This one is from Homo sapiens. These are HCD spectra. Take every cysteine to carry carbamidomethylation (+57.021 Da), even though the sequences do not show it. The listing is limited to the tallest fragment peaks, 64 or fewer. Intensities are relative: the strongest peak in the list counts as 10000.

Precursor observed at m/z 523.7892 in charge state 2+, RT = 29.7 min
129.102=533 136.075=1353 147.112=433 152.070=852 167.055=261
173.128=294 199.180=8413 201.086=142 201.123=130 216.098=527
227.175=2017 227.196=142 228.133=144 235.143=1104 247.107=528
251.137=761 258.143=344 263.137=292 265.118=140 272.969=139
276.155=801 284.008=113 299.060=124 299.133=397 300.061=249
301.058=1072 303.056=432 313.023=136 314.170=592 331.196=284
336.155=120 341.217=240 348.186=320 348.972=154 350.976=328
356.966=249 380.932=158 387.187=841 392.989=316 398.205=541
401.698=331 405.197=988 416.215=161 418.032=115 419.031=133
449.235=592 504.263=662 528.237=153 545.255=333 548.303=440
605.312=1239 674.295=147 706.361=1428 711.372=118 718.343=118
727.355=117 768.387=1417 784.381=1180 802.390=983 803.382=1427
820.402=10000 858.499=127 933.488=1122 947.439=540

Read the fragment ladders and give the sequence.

The precursor's neutral mass is 1045.564 Da, given m/z 523.7892 and charge 2+.

y ions, from the C-terminus, starting at water plus a proton (19.018):
y1 147.112: +128.094 = K
y2 276.155: +129.043 = E
y3 405.197: +129.042 = E
y4 504.263: +99.066 = V
y5 605.312: +101.049 = T
y6 706.361: +101.049 = T
y7 820.402: +114.041 = N
y8 933.488: +113.086 = L/I
MH+ minus the last y ion: 113.08 = L/I

b series read N-terminus first; origin at a proton (1.007):
b2 227.175: +226.168 = a mass that would fit L/I + L/I
b3 341.217: +114.042 = N

Record: peptide LINTTVEEK, matched; mass 1045.566 Da, calculated. Caveat: nothing in these steps tells L from I.

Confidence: secure
Peak identities: 129.102 [y1-H2O], 147.112 [y1], 173.128 [int. TV-CO], 199.180 [a2], 201.123 [int. TV], 216.098 [int. NT], 227.175 [b2], 228.133 [int. IN], 258.143 [y2-H2O], 276.155 [y2], 341.217 [b3], 387.187 [y3-H2O], 401.698 [y7-H2O++], 405.197 [y3], 416.215 [int. NTTV], 504.263 [y4], 605.312 [y5], 706.361 [y6], 802.390 [y7-H2O], 803.382 [y7-NH3], 820.402 [y7], 933.488 [y8]